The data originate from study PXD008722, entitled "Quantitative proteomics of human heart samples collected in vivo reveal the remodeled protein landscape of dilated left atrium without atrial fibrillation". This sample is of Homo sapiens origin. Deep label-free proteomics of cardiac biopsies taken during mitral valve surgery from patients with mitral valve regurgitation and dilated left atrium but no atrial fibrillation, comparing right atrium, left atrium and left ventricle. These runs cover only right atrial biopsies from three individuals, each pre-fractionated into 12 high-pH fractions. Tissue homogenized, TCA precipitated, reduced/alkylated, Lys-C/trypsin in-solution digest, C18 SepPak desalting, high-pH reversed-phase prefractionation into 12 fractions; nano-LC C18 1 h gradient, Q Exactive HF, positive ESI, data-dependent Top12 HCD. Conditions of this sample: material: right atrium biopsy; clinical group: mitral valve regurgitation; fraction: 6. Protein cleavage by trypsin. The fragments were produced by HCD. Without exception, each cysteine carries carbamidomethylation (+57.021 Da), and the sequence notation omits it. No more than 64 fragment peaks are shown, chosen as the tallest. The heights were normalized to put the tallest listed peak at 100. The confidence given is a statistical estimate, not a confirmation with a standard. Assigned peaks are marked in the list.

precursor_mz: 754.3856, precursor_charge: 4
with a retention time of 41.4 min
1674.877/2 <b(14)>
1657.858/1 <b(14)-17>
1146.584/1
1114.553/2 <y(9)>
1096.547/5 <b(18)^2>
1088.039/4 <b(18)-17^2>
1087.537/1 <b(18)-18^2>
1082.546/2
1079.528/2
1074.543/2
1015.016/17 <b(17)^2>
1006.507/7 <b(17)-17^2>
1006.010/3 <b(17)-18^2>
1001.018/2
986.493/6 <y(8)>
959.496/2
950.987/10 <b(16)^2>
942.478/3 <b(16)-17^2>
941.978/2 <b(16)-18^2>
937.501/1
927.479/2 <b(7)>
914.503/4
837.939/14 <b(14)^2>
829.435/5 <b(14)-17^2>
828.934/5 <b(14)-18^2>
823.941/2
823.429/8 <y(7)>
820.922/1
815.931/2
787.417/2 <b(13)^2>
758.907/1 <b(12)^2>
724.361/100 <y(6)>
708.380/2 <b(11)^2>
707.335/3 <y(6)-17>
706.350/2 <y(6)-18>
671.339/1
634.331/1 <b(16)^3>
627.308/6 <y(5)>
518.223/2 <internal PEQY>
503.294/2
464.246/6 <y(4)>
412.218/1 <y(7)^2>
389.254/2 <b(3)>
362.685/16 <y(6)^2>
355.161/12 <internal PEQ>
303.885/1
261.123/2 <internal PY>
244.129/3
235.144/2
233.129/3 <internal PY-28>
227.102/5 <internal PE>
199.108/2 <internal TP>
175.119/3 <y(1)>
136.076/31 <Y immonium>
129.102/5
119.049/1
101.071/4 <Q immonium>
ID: KFIWTNHKFNVTGTPEQYVPYSTTR (prob. 99%)
PTMs: none; Elemental formula: C140H204N36O39; Monoisotopic mass: 3013.5086 Da; Intensity explained: 89%; Cleavages seen: 13 of 24; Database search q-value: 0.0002; Measured neutral mass: 3013.513 Da; Order taken from the database: K1-I3, W4-H7, K8-V11, P15-E16, S22-T24